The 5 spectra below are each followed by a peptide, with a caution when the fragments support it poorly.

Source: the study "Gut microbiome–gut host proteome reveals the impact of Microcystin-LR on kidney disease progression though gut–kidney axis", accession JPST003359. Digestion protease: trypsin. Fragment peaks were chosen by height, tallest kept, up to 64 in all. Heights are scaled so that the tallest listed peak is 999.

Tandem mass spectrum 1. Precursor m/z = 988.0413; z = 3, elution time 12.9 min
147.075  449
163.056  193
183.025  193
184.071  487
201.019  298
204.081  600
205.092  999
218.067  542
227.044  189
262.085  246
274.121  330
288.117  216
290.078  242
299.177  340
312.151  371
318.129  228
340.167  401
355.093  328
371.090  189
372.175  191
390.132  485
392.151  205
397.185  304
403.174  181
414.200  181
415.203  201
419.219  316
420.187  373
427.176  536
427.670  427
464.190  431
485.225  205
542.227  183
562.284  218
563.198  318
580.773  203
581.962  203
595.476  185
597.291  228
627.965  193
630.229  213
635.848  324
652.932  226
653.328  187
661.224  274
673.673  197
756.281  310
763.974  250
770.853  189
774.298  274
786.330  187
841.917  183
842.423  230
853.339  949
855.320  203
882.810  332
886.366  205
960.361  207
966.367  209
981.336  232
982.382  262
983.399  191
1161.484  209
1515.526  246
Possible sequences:
  LC(cam)EC(cam)GPGGQVTC(cam)QEGADC(cam)EPYEEC(cam)R as its M+1 isotope 65%
  LC(cam)EC(cam)GPGGQ(deam)VTC(cam)QEGADC(cam)EPYEEC(cam)R 20%
  another sequence or form 15%
The 1 Da shift has two readings: isotope or deamidation.
Assignments (best match): 274.121 -> b2, 288.117 -> y4-18^2+, 318.129 -> y2-17, 403.174 -> b3, 427.176 -> y6^2+, 464.190 -> y3, 563.198 -> b4, 756.281 -> y5, 774.298 -> b7, 853.339 -> y6, 982.382 -> y7, 983.399 -> y7 isotope

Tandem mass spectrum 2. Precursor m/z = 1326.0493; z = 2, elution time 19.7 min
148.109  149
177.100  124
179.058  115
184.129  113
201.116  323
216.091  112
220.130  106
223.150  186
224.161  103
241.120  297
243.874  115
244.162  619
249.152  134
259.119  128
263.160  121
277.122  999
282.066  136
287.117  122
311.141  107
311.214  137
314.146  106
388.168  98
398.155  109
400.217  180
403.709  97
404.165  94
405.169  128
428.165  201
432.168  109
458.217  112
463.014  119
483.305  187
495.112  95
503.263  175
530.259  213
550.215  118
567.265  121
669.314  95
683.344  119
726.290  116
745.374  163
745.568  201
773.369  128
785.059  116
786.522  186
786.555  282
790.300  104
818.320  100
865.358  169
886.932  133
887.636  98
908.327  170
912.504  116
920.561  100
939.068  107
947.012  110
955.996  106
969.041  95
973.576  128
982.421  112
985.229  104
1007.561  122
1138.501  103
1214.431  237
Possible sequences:
  VTIPGNYYQQMC(cam)GLC(cam)GDYNGDPK as its M+1 isotope 80%
  another sequence or form 20%
Assignments: 201.116 -> b2, 244.162 -> y2, 530.259 -> y5, 745.374 -> b7, 790.300 -> y7-18, 865.358 -> y8, 1138.501 -> y10

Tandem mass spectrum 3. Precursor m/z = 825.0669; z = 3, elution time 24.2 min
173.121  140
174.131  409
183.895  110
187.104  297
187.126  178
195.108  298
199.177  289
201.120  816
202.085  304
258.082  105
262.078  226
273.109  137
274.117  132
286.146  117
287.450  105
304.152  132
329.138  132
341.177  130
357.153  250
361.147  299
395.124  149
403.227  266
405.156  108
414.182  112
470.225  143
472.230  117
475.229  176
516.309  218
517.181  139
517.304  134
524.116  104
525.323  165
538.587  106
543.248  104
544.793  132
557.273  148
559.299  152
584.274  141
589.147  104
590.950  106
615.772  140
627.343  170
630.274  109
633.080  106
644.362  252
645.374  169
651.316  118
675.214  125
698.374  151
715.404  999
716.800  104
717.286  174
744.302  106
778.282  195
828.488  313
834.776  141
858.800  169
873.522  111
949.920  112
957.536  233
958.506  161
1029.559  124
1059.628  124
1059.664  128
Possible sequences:
  SLC(cam)PC(cam)VLNLGENSAELAQLVER as its M+1 isotope 90%
Modified residues: carbamidomethylation on C3 and carbamidomethylation on C5
Calculated mass: 2471.2148 Da
Stretches of unproven order: S1-L2, P4-V6, L7-A14, E21-R22
Assignments: 173.121 -> a2, 201.120 -> b2, 286.146 -> y2-18, 304.152 -> y2, 357.153 -> internal PC(cam)V, 361.147 -> b3, 403.227 -> y3, 516.309 -> y4, 517.181 -> internal C(cam)PC(cam)V, 517.304 -> y4 isotope, 584.274 -> internal PC(cam)VLN, 627.343 -> y5-17, 644.362 -> y5, 645.374 -> y5 isotope, 698.374 -> y6-17, 715.404 -> y6, 717.286 -> b6, 828.488 -> y7, 957.536 -> y8

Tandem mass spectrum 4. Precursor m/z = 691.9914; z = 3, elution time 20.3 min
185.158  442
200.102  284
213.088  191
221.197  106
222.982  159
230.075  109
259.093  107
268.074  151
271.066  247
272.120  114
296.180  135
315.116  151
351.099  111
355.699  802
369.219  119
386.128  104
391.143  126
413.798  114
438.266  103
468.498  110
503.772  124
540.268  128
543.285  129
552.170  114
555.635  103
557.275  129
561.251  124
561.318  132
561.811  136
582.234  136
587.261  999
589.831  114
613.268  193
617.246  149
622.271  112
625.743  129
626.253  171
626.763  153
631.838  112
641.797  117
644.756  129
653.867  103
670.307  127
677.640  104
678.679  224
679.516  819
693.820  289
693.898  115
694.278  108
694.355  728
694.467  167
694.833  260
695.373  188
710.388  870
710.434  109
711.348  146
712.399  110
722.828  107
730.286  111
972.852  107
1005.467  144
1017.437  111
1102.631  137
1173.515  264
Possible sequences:
  FTC(cam)PDKDPSDSIPTTVHR as its M+1 isotope 60%
  another sequence or form 40%
Assignments: 355.699 -> y6^2+, 391.143 -> b3-18, 582.234 -> b10^2+, 617.246 -> b11-17^2+, 625.743 -> b11^2+, 626.253 -> b11^2+ isotope, 626.763 -> b11^2+ 2nd isotope, 710.388 -> y6

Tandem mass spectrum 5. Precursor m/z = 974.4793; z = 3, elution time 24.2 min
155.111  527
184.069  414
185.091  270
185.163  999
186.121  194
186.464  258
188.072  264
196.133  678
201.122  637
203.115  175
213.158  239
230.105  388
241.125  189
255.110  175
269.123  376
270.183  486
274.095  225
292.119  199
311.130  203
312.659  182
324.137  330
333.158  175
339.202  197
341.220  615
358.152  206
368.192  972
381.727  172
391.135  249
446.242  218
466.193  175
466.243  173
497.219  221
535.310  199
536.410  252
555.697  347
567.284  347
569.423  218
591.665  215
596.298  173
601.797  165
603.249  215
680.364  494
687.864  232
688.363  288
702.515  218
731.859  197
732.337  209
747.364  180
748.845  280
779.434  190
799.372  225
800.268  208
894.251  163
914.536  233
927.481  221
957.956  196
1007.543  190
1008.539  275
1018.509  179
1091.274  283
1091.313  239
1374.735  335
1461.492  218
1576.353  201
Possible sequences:
  VIGAMGDSLTAGNGAGSSPGNVLDVLTQYR as its M+1 isotope 45%
  VIGAMGDSLTAGN(deam)GAGSSPGNVLDVLTQYR 45%
The 1 Da shift has two readings: isotope or deamidation.
Assignments (best match): 185.163 -> a2, 213.158 -> b2, 269.123 -> internal PGN, 270.183 -> b3, 341.220 -> b4, 368.192 -> internal PGNV, 466.243 -> y3, 567.284 -> y4, 596.298 -> internal PGNVLD, 680.364 -> y5, 687.864 -> y12^2+, 688.363 -> y12^2+ isotope, 779.434 -> y6, 1007.543 -> y8, 1008.539 -> y8 isotope, 1374.735 -> y12